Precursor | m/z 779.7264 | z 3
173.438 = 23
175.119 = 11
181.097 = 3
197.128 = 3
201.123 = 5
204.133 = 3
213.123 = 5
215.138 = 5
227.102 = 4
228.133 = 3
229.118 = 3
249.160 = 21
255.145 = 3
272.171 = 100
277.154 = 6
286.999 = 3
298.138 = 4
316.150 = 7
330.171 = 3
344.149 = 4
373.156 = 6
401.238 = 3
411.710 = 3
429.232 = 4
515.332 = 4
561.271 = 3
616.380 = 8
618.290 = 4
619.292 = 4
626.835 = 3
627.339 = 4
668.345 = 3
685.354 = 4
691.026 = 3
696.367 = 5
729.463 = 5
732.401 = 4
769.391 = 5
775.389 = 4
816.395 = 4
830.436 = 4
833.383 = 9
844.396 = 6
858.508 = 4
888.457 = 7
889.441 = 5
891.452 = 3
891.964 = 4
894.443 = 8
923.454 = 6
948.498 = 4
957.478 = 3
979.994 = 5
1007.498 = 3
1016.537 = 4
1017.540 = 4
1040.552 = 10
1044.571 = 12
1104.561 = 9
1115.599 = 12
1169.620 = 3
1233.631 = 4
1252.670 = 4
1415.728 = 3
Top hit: YLGGIKDM(+15.99)PELPGAM(+15.99)FVVDPR
Probability: 90%
Other contenders: n/a
Modified residues: oxidation on M8 and oxidation on M15 | Precursor error: +1.2 ppm | Share of listed intensity explained: 49% | Backbone bonds with an ion: 7 of 20 | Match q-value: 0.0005 | Order taken from the database: Y1-L2, G3-M8, P9-L11, G13-M15, F16-D19
Explained peaks:
173.438 = 23 <unassigned>
175.119 = 11 <y1+>
181.097 = 3 <unassigned>
197.128 = 3 <unassigned>
201.123 = 5 <unassigned>
204.133 = 3 <unassigned>
213.123 = 5 <unassigned>
215.138 = 5 <unassigned>
227.102 = 4 <internal PE>
228.133 = 3 <internal LGG>
229.118 = 3 <unassigned>
249.160 = 21 <a2+>
255.145 = 3 <y2-NH3+>
272.171 = 100 <y2+>
277.154 = 6 <b2+>
286.999 = 3 <unassigned>
298.138 = 4 <unassigned>
316.150 = 7 <unassigned>
330.171 = 3 <unassigned>
344.149 = 4 <unassigned>
373.156 = 6 <internal PGAM(+15.99)>
401.238 = 3 <unassigned>
411.710 = 3 <unassigned>
429.232 = 4 <unassigned>
515.332 = 4 <unassigned>
561.271 = 3 <unassigned>
616.380 = 8 <unassigned>
618.290 = 4 <unassigned>
619.292 = 4 <internal PGAM(+15.99)FV>
626.835 = 3 <unassigned>
627.339 = 4 <unassigned>
668.345 = 3 <unassigned>
685.354 = 4 <b13-H2O++>
691.026 = 3 <unassigned>
696.367 = 5 <unassigned>
729.463 = 5 <unassigned>
732.401 = 4 <y6+>
769.391 = 5 <unassigned>
775.389 = 4 <unassigned>
816.395 = 4 <unassigned>
830.436 = 4 <b8-CH4SO+>
833.383 = 9 <unassigned>
844.396 = 6 <y15-H2O++>
858.508 = 4 <unassigned>
888.457 = 7 <unassigned>
889.441 = 5 <unassigned>
891.452 = 3 <unassigned>
891.964 = 4 <unassigned>
894.443 = 8 <b8+>
923.454 = 6 <unassigned>
948.498 = 4 <unassigned>
957.478 = 3 <unassigned>
979.994 = 5 <unassigned>
1007.498 = 3 <y9+>
1016.537 = 4 <unassigned>
1017.540 = 4 <unassigned>
1040.552 = 10 <y10-CH4SO+>
1044.571 = 12 <unassigned>
1104.561 = 9 <y10+>
1115.599 = 12 <unassigned>
1169.620 = 3 <b11-CH4SO+>
1233.631 = 4 <b11+>
1252.670 = 4 <unassigned>
1415.728 = 3 <unassigned>

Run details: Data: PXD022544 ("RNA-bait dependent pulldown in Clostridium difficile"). The sample is from Clostridioides difficile 630. The sample: strain: 630; material: cell lysate; extract: RNA-bait pull-down eluate (streptavidin beads). Proteins were digested with trypsin. Instrument = Orbitrap Fusion; fragmentation = HCD.